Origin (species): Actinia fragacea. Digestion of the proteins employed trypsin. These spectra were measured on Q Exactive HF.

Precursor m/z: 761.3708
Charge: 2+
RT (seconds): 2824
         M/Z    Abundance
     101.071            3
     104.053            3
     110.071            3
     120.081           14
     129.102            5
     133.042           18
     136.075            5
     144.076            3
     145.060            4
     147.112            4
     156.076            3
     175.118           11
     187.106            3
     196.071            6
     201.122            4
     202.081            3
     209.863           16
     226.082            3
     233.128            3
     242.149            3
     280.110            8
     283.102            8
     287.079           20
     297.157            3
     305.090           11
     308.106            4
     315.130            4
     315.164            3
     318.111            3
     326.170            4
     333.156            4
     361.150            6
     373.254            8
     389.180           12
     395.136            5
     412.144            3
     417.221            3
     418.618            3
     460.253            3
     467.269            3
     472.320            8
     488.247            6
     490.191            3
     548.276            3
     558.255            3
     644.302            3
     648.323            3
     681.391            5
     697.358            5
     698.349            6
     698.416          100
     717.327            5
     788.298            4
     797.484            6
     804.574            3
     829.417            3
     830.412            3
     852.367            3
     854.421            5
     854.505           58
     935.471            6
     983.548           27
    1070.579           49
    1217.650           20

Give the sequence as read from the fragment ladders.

A precursor at m/z 761.3708 with charge 2+ means a neutral mass of 1520.727 Da.

y series, read from the C-terminus, starting from water plus a proton (19.018):
y1 175.118: +156.100 = R
y3 373.254: +198.136 = a gap consistent with V + V
y4 472.320: +99.066 = V
y6 698.416: +226.096 = a mass that would fit E + P
y7 797.484: +99.068 = V
y8 854.505: +57.021 = G
y9 983.548: +129.043 = E
y10 1070.579: +87.031 = S
y11 1217.650: +147.071 = F
Delta mass, final y ion to intact peptide (MH+): 304.08 = residues not identified by this step

The b ladder begins at 1.007 (a proton) and is read from the N-terminus:
b2 145.060: +144.053 = a mass that would fit G + S
b3 305.090: +160.030 = C(+57.02)

Partial sequence: [gap 144.053]C[+57.0215]FSEGV[gap 226.096]V[gap 198.136]R.

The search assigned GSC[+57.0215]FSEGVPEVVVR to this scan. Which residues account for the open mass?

Gap 144.053 -> GS (144.053)
Gap 226.096 -> PE (226.095)
Gap 198.136 -> VV (198.137)
Its calculated mass is 1520.729 Da, and the precursor gives 1520.727.

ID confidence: almost certain
Peak identities: 175.118 (y1), 373.254 (y3), 472.320 (y4), 698.416 (y6), 797.484 (y7), 854.505 (y8), 983.548 (y9), 1070.579 (y10), 1217.650 (y11), 145.060 (b2), 305.090 (b3), 681.391 (y6-NH3), 287.079 (b3-H2O), 280.110 (int. C[+57.0215]F-CO), 308.106 (int. C[+57.0215]F), 326.170 (int. VPE), 395.136 (int. SC[+57.0215]F), 120.081 (immonium F), 133.042 (immonium C(cam))